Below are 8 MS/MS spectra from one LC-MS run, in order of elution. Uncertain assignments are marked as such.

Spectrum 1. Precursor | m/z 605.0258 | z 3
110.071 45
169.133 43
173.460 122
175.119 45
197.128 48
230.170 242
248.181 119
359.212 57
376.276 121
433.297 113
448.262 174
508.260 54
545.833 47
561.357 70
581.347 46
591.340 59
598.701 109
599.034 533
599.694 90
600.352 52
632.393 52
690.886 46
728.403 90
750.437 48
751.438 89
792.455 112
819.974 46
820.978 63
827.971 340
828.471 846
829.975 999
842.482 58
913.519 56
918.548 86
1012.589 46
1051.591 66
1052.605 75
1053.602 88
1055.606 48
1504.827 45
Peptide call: unidentified

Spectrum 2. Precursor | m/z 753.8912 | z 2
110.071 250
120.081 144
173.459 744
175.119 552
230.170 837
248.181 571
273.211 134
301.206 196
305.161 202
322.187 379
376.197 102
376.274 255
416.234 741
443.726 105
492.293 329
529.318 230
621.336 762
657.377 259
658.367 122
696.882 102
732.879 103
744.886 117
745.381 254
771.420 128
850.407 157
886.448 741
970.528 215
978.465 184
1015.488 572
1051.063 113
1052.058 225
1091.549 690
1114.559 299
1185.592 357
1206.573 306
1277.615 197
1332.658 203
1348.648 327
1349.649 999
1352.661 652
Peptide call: (tmt)-ADLQNDEVAFR
Estimated probability: 0.99
Peak labels:
mz,ion
120.081,imm F
175.119,y1
230.170,tag ion
273.211,a1
301.206,b1
305.161,y2-NH3
322.187,y2
376.197,y3-NH3
416.234,b2
492.293,y4
529.318,b3
621.336,y5
657.377,b4
744.886,prec-H2O++
745.381,prec-NH3++
771.420,b5
850.407,y7
886.448,b6
978.465,y8
1015.488,b7
1091.549,y9
1114.559,b8
1185.592,b9
1206.573,y10
1332.658,b10

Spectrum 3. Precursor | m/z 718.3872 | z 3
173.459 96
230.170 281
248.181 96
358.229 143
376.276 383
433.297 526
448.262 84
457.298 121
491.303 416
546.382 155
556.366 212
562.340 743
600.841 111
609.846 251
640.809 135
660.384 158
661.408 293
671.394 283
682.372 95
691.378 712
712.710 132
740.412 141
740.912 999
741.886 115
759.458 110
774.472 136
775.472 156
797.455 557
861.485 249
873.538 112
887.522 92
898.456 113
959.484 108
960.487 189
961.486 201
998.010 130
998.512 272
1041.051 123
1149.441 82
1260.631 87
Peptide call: (tmt)-QVVDC(cam)QLADVNNIGK(tmt) with a sodium ion in place of a proton (+21.982 Da) (unlocalised)
Estimated probability: 0.90
Peak labels:
mz,ion
230.170,tag ion
358.229,b1
376.276,y1
433.297,y2
457.298,b2
546.382,y3
556.366,b3
671.394,b4
712.710,prec-NH3+++
741.886,y11++
774.472,y5
873.538,y6
898.456,y14++
959.484,b6

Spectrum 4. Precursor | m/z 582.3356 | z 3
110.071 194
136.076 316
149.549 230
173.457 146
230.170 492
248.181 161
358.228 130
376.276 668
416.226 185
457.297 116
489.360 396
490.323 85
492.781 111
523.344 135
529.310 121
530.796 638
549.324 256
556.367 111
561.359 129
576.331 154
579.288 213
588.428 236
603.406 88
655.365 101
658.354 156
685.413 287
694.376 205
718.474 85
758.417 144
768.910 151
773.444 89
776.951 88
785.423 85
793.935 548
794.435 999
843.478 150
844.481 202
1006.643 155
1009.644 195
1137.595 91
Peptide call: unidentified

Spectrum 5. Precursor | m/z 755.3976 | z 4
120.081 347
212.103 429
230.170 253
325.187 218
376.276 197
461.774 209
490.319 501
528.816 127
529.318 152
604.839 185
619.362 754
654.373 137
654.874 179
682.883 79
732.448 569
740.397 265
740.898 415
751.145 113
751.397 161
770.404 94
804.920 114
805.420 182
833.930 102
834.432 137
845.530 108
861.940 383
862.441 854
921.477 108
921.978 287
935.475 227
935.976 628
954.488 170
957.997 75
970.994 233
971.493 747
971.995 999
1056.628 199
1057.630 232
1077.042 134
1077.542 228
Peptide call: unassigned

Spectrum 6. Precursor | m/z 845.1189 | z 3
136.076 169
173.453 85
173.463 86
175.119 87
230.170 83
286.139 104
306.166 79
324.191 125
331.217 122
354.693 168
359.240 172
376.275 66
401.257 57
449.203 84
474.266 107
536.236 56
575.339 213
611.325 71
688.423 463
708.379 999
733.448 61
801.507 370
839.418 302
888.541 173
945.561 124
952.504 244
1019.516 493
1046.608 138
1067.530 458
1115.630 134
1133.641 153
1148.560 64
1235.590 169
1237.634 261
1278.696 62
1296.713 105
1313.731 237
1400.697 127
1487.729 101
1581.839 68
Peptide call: (tmt)-TPFLLSGTSYK(ac)DLMPHDLAR
Estimated probability: 0.90
Peak labels:
mz,ion
136.076,imm Y
175.119,y1
230.170,tag ion
286.139,internal K(ac)D
306.166,y5++
331.217,b1
354.693,y6++
359.240,y3
449.203,internal YK(ac)D
474.266,y4
536.236,internal SYK(ac)D
575.339,b3
611.325,y5
688.423,b4
708.379,y6
801.507,b5
839.418,y7
888.541,b6
945.561,b7
952.504,y8
1046.608,b8
1067.530,y9
1115.630,b9-H2O
1133.641,b9
1237.634,y10
1278.696,b10-H2O
1296.713,b10
1400.697,y11
1487.729,y12
1581.839,b12

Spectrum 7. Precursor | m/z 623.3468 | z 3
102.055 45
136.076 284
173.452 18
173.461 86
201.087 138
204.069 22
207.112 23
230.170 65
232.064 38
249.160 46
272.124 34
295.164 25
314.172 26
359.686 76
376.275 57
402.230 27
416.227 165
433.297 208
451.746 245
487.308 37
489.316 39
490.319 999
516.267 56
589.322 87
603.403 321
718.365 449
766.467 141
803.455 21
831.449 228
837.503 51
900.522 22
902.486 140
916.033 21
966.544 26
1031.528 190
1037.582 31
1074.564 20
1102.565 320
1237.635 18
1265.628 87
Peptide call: (tmt)-MK(succ)EIAEAYLGGK(tmt)
Estimated probability: 0.90
Peak labels:
mz,ion
102.055,imm E
136.076,imm Y
201.087,internal AE
230.170,tag ion
272.124,internal AEA
295.164,b2++
314.172,internal EIA
359.686,b3++
376.275,y1
416.227,b4++
433.297,y2
451.746,b5++
490.319,y3
516.267,b6++
589.322,b2
603.403,y4
718.365,b3
766.467,y5
803.455,a4
831.449,b4
837.503,y6
902.486,b5
966.544,y7
1031.528,b6
1037.582,y8
1074.564,a7
1102.565,b7
1237.635,a8
1265.628,b8

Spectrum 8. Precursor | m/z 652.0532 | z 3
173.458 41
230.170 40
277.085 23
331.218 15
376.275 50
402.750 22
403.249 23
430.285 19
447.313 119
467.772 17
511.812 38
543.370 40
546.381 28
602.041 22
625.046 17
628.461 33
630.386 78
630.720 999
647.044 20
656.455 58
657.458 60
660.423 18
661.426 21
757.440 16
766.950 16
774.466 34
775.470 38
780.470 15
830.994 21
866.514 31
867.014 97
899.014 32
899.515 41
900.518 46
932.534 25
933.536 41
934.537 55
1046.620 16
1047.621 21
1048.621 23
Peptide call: no peptide assigned

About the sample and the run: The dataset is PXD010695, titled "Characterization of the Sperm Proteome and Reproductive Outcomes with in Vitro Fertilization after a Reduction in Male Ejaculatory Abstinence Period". Organism of origin: Homo sapiens. Sample details: material: sperm from semen; clinical group: normal. The digestion used trypsin. Tandem mass spectra were obtained on Orbitrap Fusion by means of HCD fragmentation.